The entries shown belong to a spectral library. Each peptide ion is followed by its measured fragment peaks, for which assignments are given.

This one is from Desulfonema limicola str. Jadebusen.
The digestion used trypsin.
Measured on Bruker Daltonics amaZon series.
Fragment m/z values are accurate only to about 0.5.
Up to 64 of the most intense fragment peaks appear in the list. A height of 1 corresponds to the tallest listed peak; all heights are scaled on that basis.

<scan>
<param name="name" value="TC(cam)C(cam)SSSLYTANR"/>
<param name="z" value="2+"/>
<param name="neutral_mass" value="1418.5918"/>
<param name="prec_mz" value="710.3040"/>
<ms2>
  <ion mz="241.01" intensity="0.149"/>
  <ion mz="261.77" intensity="0.138"/>
  <ion mz="300.61" intensity="0.165"/>
  <ion mz="323.21" intensity="0.115"/>
  <ion mz="334.21" intensity="0.112"/>
  <ion mz="360.17" intensity="0.168" label="y3"/>
  <ion mz="376.24" intensity="0.191"/>
  <ion mz="400.01" intensity="0.210"/>
  <ion mz="405.14" intensity="0.093"/>
  <ion mz="406.21" intensity="0.096"/>
  <ion mz="448.48" intensity="0.178"/>
  <ion mz="461.50" intensity="0.412" label="y4"/>
  <ion mz="497.46" intensity="0.161"/>
  <ion mz="508.41" intensity="0.129"/>
  <ion mz="529.41" intensity="0.112"/>
  <ion mz="536.21" intensity="0.101"/>
  <ion mz="546.40" intensity="0.236"/>
  <ion mz="560.76" intensity="0.167"/>
  <ion mz="563.35" intensity="1.000"/>
  <ion mz="581.41" intensity="0.092"/>
  <ion mz="624.30" intensity="0.160" label="y5"/>
  <ion mz="639.01" intensity="0.098"/>
  <ion mz="656.61" intensity="0.201"/>
  <ion mz="658.41" intensity="0.144"/>
  <ion mz="673.60" intensity="0.101"/>
  <ion mz="674.47" intensity="0.121"/>
  <ion mz="675.31" intensity="0.175"/>
  <ion mz="676.61" intensity="0.112"/>
  <ion mz="681.61" intensity="0.103"/>
  <ion mz="691.54" intensity="0.361"/>
  <ion mz="692.57" intensity="0.713"/>
  <ion mz="700.91" intensity="0.266"/>
  <ion mz="701.44" intensity="0.175" label="p-H2O²⁺"/>
  <ion mz="702.39" intensity="0.395"/>
  <ion mz="737.69" intensity="0.340" label="y6"/>
  <ion mz="742.41" intensity="0.125"/>
  <ion mz="760.25" intensity="0.102"/>
  <ion mz="774.41" intensity="0.145"/>
  <ion mz="780.61" intensity="0.204"/>
  <ion mz="796.42" intensity="0.265" label="b7"/>
  <ion mz="824.91" intensity="0.091"/>
  <ion mz="825.48" intensity="0.153"/>
  <ion mz="943.61" intensity="0.130"/>
  <ion mz="959.49" intensity="0.099" label="b8"/>
  <ion mz="998.43" intensity="0.111"/>
  <ion mz="1000.01" intensity="0.109"/>
  <ion mz="1051.21" intensity="0.093"/>
  <ion mz="1061.44" intensity="0.132"/>
  <ion mz="1113.41" intensity="0.135"/>
  <ion mz="1131.61" intensity="0.243" label="b10"/>
  <ion mz="1158.83" intensity="0.157" label="y10"/>
  <ion mz="1159.71" intensity="0.156"/>
  <ion mz="1164.11" intensity="0.098"/>
</ms2>
</scan>
Confidence: 0.99

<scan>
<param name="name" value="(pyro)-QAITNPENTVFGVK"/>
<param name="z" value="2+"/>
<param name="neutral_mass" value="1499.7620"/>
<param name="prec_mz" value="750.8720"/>
<ms2>
  <ion mz="294.61" intensity="0.059"/>
  <ion mz="303.37" intensity="0.170" label="y3"/>
  <ion mz="379.25" intensity="0.181" label="b4-H2O"/>
  <ion mz="397.15" intensity="0.153" label="b4"/>
  <ion mz="450.32" intensity="0.122" label="y4"/>
  <ion mz="467.22" intensity="0.114"/>
  <ion mz="490.49" intensity="0.126"/>
  <ion mz="492.41" intensity="0.074"/>
  <ion mz="493.33" intensity="0.348" label="b5-H2O"/>
  <ion mz="511.32" intensity="0.388" label="b5"/>
  <ion mz="536.01" intensity="0.058"/>
  <ion mz="539.69" intensity="0.063"/>
  <ion mz="549.55" intensity="0.089" label="y5"/>
  <ion mz="574.36" intensity="0.066"/>
  <ion mz="603.87" intensity="0.143"/>
  <ion mz="619.44" intensity="0.073"/>
  <ion mz="650.69" intensity="0.176" label="y6"/>
  <ion mz="653.41" intensity="0.132"/>
  <ion mz="659.90" intensity="0.195" label="y12²⁺"/>
  <ion mz="663.61" intensity="0.065"/>
  <ion mz="667.61" intensity="0.064"/>
  <ion mz="669.81" intensity="0.107"/>
  <ion mz="674.82" intensity="0.055"/>
  <ion mz="714.81" intensity="0.058"/>
  <ion mz="722.81" intensity="0.147"/>
  <ion mz="729.80" intensity="0.048"/>
  <ion mz="734.03" intensity="0.118"/>
  <ion mz="741.96" intensity="0.629" label="p-H2O²⁺"/>
  <ion mz="742.47" intensity="0.896"/>
  <ion mz="743.89" intensity="0.130"/>
  <ion mz="745.70" intensity="0.053"/>
  <ion mz="747.15" intensity="0.165"/>
  <ion mz="764.11" intensity="0.143"/>
  <ion mz="774.09" intensity="0.281"/>
  <ion mz="781.43" intensity="0.110"/>
  <ion mz="797.41" intensity="0.088"/>
  <ion mz="807.61" intensity="0.124"/>
  <ion mz="826.54" intensity="0.074"/>
  <ion mz="834.02" intensity="0.132"/>
  <ion mz="835.49" intensity="0.085"/>
  <ion mz="840.61" intensity="0.050"/>
  <ion mz="845.81" intensity="0.045"/>
  <ion mz="850.46" intensity="0.147"/>
  <ion mz="856.41" intensity="0.057"/>
  <ion mz="868.41" intensity="0.072"/>
  <ion mz="882.41" intensity="0.050"/>
  <ion mz="895.57" intensity="0.077"/>
  <ion mz="907.21" intensity="0.056"/>
  <ion mz="946.42" intensity="0.078"/>
  <ion mz="971.01" intensity="0.077"/>
  <ion mz="977.43" intensity="0.062"/>
  <ion mz="987.61" intensity="0.113"/>
  <ion mz="990.66" intensity="1.000" label="y9"/>
  <ion mz="1033.71" intensity="0.078" label="b10-H2O"/>
  <ion mz="1051.62" intensity="0.060" label="b10"/>
  <ion mz="1104.62" intensity="0.070" label="y10"/>
  <ion mz="1129.01" intensity="0.047"/>
  <ion mz="1188.61" intensity="0.079" label="y11-NH3"/>
  <ion mz="1198.80" intensity="0.188" label="b11"/>
  <ion mz="1205.70" intensity="0.433" label="y11"/>
  <ion mz="1352.81" intensity="0.057"/>
  <ion mz="1354.88" intensity="0.291" label="b13"/>
  <ion mz="1355.91" intensity="0.164" label="b13 13C"/>
  <ion mz="1465.99" intensity="0.099"/>
</ms2>
</scan>
Confidence: 0.99

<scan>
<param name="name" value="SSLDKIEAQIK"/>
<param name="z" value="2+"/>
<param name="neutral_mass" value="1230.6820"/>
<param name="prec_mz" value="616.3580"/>
<ms2>
  <ion mz="175.01" intensity="0.091" label="b2"/>
  <ion mz="178.02" intensity="0.216"/>
  <ion mz="180.01" intensity="0.071"/>
  <ion mz="197.21" intensity="0.065"/>
  <ion mz="209.03" intensity="0.080"/>
  <ion mz="211.86" intensity="0.087"/>
  <ion mz="225.99" intensity="0.122"/>
  <ion mz="228.81" intensity="0.080"/>
  <ion mz="244.04" intensity="0.118"/>
  <ion mz="262.10" intensity="0.128"/>
  <ion mz="314.41" intensity="0.071"/>
  <ion mz="325.21" intensity="0.096"/>
  <ion mz="357.41" intensity="0.056"/>
  <ion mz="385.06" intensity="0.067" label="b4-H2O"/>
  <ion mz="386.16" intensity="0.132"/>
  <ion mz="388.61" intensity="0.116" label="y3"/>
  <ion mz="403.10" intensity="0.661" label="b4"/>
  <ion mz="405.06" intensity="0.296"/>
  <ion mz="415.36" intensity="0.203" label="y7²⁺"/>
  <ion mz="445.21" intensity="0.072"/>
  <ion mz="459.46" intensity="0.339" label="y4"/>
  <ion mz="472.87" intensity="0.131" label="y8²⁺"/>
  <ion mz="508.61" intensity="0.119"/>
  <ion mz="514.22" intensity="0.179" label="b5-NH3"/>
  <ion mz="523.82" intensity="0.099"/>
  <ion mz="529.55" intensity="0.277" label="y9²⁺"/>
  <ion mz="531.21" intensity="0.109" label="b5"/>
  <ion mz="533.41" intensity="0.053"/>
  <ion mz="547.01" intensity="0.075"/>
  <ion mz="564.41" intensity="0.071"/>
  <ion mz="570.41" intensity="0.066" label="y5-H2O"/>
  <ion mz="573.01" intensity="0.075" label="y10²⁺"/>
  <ion mz="574.04" intensity="0.056"/>
  <ion mz="578.01" intensity="0.102"/>
  <ion mz="581.14" intensity="0.267"/>
  <ion mz="588.37" intensity="0.408" label="y5"/>
  <ion mz="590.01" intensity="0.085"/>
  <ion mz="593.21" intensity="0.189"/>
  <ion mz="597.09" intensity="0.153"/>
  <ion mz="598.03" intensity="1.000"/>
  <ion mz="601.82" intensity="0.110"/>
  <ion mz="644.54" intensity="0.102" label="b6"/>
  <ion mz="644.93" intensity="0.108"/>
  <ion mz="688.41" intensity="0.057"/>
  <ion mz="701.53" intensity="0.599" label="y6"/>
  <ion mz="729.61" intensity="0.086"/>
  <ion mz="743.61" intensity="0.056"/>
  <ion mz="773.56" intensity="0.375" label="b7"/>
  <ion mz="783.61" intensity="0.100"/>
  <ion mz="791.91" intensity="0.171"/>
  <ion mz="800.21" intensity="0.143"/>
  <ion mz="829.61" intensity="0.302" label="y7"/>
  <ion mz="954.82" intensity="0.075" label="b9-H2O"/>
  <ion mz="972.61" intensity="0.449" label="b9"/>
  <ion mz="997.81" intensity="0.060"/>
  <ion mz="1050.61" intensity="0.053"/>
  <ion mz="1067.61" intensity="0.059" label="b10-H2O"/>
  <ion mz="1086.72" intensity="0.107"/>
  <ion mz="1230.51" intensity="0.143"/>
  <ion mz="1687.86" intensity="0.096"/>
  <ion mz="2171.01" intensity="0.051"/>
  <ion mz="2206.40" intensity="0.070"/>
</ms2>
</scan>
Confidence: 0.99